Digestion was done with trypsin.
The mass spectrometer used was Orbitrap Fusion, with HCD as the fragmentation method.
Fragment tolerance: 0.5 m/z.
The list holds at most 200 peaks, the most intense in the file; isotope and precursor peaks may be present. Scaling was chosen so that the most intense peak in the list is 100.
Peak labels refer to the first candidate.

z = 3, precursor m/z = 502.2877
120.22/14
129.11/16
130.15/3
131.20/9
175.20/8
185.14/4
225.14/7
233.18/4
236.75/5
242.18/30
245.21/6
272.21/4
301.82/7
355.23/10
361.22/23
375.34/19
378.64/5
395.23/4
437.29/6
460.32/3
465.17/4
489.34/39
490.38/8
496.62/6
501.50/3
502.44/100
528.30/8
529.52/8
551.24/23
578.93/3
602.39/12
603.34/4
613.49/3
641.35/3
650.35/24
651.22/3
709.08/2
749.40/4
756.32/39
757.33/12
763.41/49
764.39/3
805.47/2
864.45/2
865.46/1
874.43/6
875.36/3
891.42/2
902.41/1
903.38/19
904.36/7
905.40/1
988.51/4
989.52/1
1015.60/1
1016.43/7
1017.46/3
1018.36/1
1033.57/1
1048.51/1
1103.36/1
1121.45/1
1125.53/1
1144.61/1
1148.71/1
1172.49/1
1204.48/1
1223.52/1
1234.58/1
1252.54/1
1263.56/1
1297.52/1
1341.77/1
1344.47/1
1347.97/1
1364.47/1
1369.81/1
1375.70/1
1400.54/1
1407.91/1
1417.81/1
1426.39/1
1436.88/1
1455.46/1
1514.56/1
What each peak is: 120.22: imm. F; 175.20: y1; 242.18: a2; 245.21: y4++; 301.82: y5++; 361.22: y3; 375.34: y6++; 378.64: b6++; 489.34: y4; 490.38: y4 M+1; 496.62: precursor-H2O+++; 528.30: b4; 602.39: y5; 603.34: y5 M+1; 641.35: b5; 749.40: y6; 756.32: b6; 757.33: b6 M+1; 864.45: y7; 865.46: y7 M+1; 903.38: b7; 904.36: b7 M+1; 1016.43: b8; 1017.46: b8 M+1; 1144.61: b9
Candidate: LREELDFLKSVR
Chance of being right: 0.99
Modifications: none
Formula: C67H113N19O20
Precursor mass error: +0.2 ppm
Share of listed intensity explained: 47%
Backbone bonds with an ion: 7 of 11
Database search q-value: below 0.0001
Observed mass: 1503.841 Da
Order not fixed by the main ion series: L1-E4, S10-V11